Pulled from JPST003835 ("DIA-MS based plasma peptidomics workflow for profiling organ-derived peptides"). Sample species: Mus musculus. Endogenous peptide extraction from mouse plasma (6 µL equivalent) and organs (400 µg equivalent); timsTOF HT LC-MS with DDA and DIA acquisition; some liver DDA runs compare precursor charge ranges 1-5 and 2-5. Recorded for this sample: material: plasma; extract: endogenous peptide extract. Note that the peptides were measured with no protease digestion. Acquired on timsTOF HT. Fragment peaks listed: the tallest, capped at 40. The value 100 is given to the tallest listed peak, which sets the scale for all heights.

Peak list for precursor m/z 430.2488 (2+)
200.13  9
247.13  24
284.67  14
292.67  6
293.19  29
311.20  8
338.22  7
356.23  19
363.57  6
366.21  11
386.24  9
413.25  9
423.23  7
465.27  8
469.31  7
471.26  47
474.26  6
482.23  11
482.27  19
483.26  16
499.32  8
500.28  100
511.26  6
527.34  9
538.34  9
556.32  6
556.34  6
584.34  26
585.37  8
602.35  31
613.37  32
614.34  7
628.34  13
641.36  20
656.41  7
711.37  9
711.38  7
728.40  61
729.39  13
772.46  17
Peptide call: SGIKNLDL
ID confidence: 99%
Alternatives: none
Molecular formula: C37H66N10O13
Mass error: +2.3 ppm
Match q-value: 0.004
Protein match: Protein PALS1 (Pals1, Q9JLB2)
Annotation: y2 (247.13), y5-H2O 2+ (292.67), int IKN (356.23), b4 (386.24), int GIKN (413.25), int IKNL (469.31), int KNLD (471.26), y4 (474.26), b5-H2O (482.27), b5-NH3 (483.26), b5 (500.28), y5-H2O (584.34), a6 (585.37), y5 (602.35), b6 (613.37), b7-NH3 (711.37), b7 (728.40), y7 (772.46)